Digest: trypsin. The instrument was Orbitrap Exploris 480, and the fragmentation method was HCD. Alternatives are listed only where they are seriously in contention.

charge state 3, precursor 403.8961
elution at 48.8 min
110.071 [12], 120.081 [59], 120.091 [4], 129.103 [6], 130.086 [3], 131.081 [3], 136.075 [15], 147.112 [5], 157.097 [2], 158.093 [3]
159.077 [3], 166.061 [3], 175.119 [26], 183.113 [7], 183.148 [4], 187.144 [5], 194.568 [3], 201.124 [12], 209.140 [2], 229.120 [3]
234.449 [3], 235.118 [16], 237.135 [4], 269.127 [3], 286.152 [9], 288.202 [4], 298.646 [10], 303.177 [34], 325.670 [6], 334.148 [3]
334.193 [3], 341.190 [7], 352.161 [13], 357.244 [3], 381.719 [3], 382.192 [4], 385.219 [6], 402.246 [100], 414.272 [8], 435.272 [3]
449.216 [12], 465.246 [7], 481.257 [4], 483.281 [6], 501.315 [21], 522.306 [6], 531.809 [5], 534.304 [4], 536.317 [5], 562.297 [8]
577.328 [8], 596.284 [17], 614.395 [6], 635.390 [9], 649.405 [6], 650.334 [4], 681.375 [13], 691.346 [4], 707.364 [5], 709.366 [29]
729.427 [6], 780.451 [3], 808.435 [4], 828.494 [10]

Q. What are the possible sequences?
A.
  FPHVDLVVQR [99%]

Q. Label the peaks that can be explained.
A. 110.071 Imm-H, 120.081 Imm-F, 158.093 y1-NH3, 175.119 y1, 201.124 int DL-CO, 209.140 int HV-CO, 229.120 int DL, 235.118 int PH, 237.135 int HV, 286.152 y2-NH3, 298.646 b5++, 303.177 y2, 352.161 int HVD, 382.192 b3, 385.219 y3-NH3, 402.246 y3, 449.216 int PHVD, 465.246 int HVDL, 481.257 b4, 483.281 y8++, 501.315 y4, 531.809 y9++, 562.297 int PHVDL, 596.284 b5, 614.395 y5, 681.375 a6, 709.366 b6, 729.427 y6, 808.435 b7, 828.494 y7

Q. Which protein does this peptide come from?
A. Protein Niban 1 (Niban1, Q3UW53), residues 428 to 437.